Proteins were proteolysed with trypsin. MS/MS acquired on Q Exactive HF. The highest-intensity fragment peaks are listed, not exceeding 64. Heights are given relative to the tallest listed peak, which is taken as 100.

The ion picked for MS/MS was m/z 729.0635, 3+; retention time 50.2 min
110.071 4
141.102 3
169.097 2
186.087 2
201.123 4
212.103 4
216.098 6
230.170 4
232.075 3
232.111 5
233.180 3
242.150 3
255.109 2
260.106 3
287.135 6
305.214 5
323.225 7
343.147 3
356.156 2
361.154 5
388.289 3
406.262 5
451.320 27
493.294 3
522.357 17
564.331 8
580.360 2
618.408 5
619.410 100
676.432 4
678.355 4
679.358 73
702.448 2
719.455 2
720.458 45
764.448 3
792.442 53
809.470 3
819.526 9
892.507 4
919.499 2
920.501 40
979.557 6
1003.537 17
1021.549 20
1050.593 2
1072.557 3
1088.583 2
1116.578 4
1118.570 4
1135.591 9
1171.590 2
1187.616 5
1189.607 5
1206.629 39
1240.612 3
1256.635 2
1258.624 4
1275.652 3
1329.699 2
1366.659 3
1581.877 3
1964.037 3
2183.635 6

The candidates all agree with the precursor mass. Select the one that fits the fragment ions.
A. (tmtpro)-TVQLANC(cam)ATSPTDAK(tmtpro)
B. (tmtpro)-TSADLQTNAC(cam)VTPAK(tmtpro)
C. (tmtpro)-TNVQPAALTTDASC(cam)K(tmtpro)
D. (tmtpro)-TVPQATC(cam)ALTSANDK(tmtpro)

B; (tmtpro)-TSADLQTNAC(cam)VTPAK(tmtpro).

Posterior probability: 0.99
Ions assigned:
451.320 → y1
522.357 → y2
619.410 → y3
720.458 → y4
819.526 → y5
979.557 → y6
1050.593 → y7
406.262 → b1
493.294 → b2
564.331 → b3
679.358 → b4
792.442 → b5
920.501 → b6
1021.549 → b7
1135.591 → b8
1206.629 → b9
1366.659 → b10
702.448 → y4-H2O
1003.537 → b7-H2O
1118.570 → b8-NH3
1189.607 → b9-NH3
764.448 → a5
892.507 → a6
141.102 → int PA-CO
169.097 → int PA
186.087 → int NA
201.123 → int VT
216.098 → int TN
232.075 → int AC(cam)
232.111 → int C(cam)V-CO
242.150 → int LQ
260.106 → int C(cam)V
287.135 → int TNA
361.154 → int C(cam)VT
305.214 → cleaved tag